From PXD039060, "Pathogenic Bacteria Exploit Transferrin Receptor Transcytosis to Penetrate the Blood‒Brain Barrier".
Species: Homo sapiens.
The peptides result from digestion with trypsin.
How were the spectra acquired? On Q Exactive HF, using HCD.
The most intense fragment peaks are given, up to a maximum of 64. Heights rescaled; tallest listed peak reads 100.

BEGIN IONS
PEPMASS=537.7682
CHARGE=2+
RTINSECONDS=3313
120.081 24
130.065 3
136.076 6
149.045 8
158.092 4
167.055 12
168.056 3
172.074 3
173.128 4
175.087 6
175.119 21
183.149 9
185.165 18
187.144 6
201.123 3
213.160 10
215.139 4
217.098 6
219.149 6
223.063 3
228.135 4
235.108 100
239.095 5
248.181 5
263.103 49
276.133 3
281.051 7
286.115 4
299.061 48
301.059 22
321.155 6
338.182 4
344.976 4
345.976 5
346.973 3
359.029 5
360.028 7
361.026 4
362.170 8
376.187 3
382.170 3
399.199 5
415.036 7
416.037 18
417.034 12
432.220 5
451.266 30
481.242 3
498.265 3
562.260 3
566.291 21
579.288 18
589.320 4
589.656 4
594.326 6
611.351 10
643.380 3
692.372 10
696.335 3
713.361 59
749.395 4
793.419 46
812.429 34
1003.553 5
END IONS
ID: DFVFDIYR, probability 99%
Modifications: none
Formula: C52H71N11O14
Calculated monoisotopic mass: 1073.5182 Da
Cleavages seen: 6 of 7
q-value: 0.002
Protein match: Translation initiation factor eIF2 assembly protein (CDC123, O75794)
Taxon: Homo sapiens
Neutral mass: 1073.522 Da
Cleavage: one end was not made by the enzyme
Explained peaks: 175.119 y(1); 338.182 y(2); 451.266 y(3); 566.291 y(4); 713.361 y(5); 812.429 y(6); 263.103 b(2); 362.170 b(3); 158.092 y(1)-NH3; 321.155 y(2)-NH3; 696.335 y(5)-NH3; 235.108 a(2); 376.187 int FDI; 120.081 F immonium; 136.076 Y immonium